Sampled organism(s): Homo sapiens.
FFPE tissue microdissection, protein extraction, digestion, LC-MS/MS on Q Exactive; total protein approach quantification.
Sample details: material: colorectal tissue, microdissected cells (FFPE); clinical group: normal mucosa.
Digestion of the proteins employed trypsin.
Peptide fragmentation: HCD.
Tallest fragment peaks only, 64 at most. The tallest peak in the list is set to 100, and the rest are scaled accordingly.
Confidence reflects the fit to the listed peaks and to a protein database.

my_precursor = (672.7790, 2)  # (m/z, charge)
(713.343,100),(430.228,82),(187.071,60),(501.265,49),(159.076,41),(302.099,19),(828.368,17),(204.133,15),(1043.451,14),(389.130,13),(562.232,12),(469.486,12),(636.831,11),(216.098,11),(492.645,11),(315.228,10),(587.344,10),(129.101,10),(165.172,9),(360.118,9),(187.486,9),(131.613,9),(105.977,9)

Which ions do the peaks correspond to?
204.133 (y2 +GK) | 430.228 (y4 +PE) | 501.265 (y5 +A) | 713.343 (y7 +PD) | 828.368 (y8 +N(+0.98)) | 1043.451 (y10 +SQ) | 187.071 (b2 +DA) | 302.099 (b3 +D) | 389.130 (b4 +S) | 129.101 (y1-H2O) | 159.076 (a2) | 216.098 (SQ internal)

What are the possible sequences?
DADSQN(+0.98)PDAPEGK
Probability: 0.98